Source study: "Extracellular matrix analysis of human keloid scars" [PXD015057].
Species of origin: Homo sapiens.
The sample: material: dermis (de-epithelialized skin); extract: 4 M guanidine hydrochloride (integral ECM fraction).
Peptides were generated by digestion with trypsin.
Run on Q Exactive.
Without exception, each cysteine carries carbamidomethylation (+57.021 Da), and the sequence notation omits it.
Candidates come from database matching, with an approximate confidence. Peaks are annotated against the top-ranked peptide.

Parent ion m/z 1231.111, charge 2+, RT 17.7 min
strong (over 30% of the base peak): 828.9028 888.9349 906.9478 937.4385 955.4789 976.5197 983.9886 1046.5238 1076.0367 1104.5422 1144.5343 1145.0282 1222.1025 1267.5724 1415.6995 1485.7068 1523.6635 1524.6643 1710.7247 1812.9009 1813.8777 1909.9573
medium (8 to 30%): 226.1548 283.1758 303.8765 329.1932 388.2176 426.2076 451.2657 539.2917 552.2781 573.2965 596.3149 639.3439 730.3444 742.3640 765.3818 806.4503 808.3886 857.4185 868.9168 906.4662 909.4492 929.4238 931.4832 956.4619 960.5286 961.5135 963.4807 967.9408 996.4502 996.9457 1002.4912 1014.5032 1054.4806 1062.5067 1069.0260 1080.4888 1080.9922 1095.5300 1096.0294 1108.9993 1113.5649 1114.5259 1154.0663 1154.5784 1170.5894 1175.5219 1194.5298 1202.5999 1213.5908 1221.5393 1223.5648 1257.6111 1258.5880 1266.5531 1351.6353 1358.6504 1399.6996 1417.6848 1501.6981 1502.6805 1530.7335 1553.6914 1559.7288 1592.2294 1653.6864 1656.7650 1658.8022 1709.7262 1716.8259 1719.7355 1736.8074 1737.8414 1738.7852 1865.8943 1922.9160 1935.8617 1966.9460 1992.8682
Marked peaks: 1104.5422 is y24 2+; 976.5197 is y10; 1222.1025 is p-H2O 2+; 1415.6995 is y15; 955.4789 is y20 2+; 1812.9009 is y19; 1485.7068 is b17; 1046.5238 is b12; 1076.0367 is y23 2+; 906.9478 is y19 2+; 1909.9573 is y20; 983.9886 is y21 2+; 596.3149 is y6; 539.2917 is y5; 1530.7335 is y16; 1202.5999 is y26 2+; 552.2781 is b7; 226.1548 is a3; 806.4503 is y8; 1096.0294 is y24-NH3 2+; 1865.8943 is b21; 1257.6111 is y13; 1113.5649 is y11; 283.1758 is int(PGK); 1966.9460 is y21; 1154.0663 is y25 2+; 1922.9160 is b22; 329.1932 is y3; 931.4832 is b11; 1170.5894 is y12; 1095.5300 is b25 2+; 1658.8022 is y17
Suggested sequence: GPVGPSGPPGKDGTSGHP(ox)GPIGPP(ox)GPR, 70%; or something unlisted, 30%
Observed mass: 2460.207 Da